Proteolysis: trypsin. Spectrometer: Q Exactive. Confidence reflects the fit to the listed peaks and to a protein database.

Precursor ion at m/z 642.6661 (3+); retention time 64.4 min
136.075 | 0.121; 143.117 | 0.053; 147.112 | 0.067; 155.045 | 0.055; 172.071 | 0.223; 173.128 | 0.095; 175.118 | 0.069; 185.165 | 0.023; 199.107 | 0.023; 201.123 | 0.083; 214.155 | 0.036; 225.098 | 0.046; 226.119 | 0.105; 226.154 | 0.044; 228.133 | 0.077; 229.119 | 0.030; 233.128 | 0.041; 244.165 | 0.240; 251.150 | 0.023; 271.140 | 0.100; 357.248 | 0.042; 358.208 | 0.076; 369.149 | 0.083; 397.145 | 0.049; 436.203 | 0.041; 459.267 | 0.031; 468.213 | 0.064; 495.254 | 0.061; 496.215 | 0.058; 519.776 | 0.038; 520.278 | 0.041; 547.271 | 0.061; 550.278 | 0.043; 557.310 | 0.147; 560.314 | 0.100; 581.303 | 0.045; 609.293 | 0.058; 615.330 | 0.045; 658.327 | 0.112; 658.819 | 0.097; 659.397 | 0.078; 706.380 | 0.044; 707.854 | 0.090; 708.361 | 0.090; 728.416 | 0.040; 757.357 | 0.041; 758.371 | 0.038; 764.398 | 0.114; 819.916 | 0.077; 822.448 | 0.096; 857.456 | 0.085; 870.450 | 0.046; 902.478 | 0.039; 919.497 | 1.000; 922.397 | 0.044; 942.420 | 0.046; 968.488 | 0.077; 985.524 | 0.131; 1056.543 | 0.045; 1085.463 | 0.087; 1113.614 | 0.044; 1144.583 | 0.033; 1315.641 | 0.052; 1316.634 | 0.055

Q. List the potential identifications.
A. GNVQLVGDSHPYVTAVNR
Match probability: 99%
Also possible: -

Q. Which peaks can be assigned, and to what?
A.
- y_1, 175.118
- y_4, 459.267
- y_5, 560.314
- y_7, 822.448
- y_8, 919.497
- y_9, 1056.543
- y_12, 1315.641
- y_12++, 658.327
- y_13++, 707.854
- y_14++, 764.398
- b_2, 172.071
- b_3, 271.140
- y_8-NH3, 902.478
- y_9-H2O++, 519.776
- y_9-NH3++, 520.278
- y_15-NH3++, 819.916
- b_2-NH3, 155.045
- b_5-NH3, 495.254
- int. VT-CO, 173.128
- int. VT, 201.123
- int. SH, 225.098
- int. VQ, 228.133
- int. GDSH, 397.145
- imm Y, 136.075
- y_13++ isotope, 708.361
- y_12 isotope, 1316.634

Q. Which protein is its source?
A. CYP4B1 (MEDL_1267, A0A8S3PP86), residues 200 to 217.

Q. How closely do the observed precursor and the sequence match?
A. Compared with the calculated m/z (642.6658), the error amounts to +0.5 ppm.

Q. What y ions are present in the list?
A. y1, y4, y5, y7, y8, y9, y12, y13 and y14.